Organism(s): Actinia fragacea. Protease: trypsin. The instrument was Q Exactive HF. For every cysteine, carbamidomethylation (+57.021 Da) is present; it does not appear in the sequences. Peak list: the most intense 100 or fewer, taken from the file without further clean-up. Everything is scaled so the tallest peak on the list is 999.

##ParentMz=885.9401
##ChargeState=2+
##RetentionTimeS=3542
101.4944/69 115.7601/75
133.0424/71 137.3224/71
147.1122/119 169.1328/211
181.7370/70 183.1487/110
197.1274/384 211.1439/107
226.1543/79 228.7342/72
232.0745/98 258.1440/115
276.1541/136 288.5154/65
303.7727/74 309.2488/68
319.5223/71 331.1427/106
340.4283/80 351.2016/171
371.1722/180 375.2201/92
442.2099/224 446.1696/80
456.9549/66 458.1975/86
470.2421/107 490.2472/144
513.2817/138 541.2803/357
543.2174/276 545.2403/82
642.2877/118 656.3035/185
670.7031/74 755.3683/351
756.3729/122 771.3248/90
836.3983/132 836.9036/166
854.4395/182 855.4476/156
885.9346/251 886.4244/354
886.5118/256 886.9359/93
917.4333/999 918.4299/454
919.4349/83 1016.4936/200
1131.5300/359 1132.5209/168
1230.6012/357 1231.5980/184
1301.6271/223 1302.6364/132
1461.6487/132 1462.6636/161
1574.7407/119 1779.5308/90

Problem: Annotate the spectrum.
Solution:
y1 147.1122
y2 276.1541
y3 375.2201
y4 490.2472
y8 917.4333
y9 1016.4936
y10 1131.5300
y11 1230.6012
y12 1301.6271
y13 1461.6487
y14 1574.7407
y15(2+) 836.3983
b2 197.1274
b4 470.2421
b5 541.2803
b7 755.3683
b8 854.4395
y2-H2O 258.1440
a2 169.1328
a5 513.2817
parent(2+) 885.9346
internal PL-CO 183.1487
internal PL 211.1439
internal CA 232.0745
internal CAV 331.1427
internal PLC 371.1722
internal PLCA 442.2099
internal CAVD 446.1696
internal GWDV 458.1975
internal PSGWD 543.2174
internal PSGWDV 642.2877
internal PLCAVD 656.3035
immonium C(cam) 133.0424
b7+i 756.3729
y15(2+)+i 836.9036
b8+i 855.4476
y8+i 918.4299
y8+2i 919.4349
y11+i 1231.5980
y12+i 1302.6364
y13+i 1462.6636

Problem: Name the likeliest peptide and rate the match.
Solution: VPLCAVDVPSGWDVEK, 0.99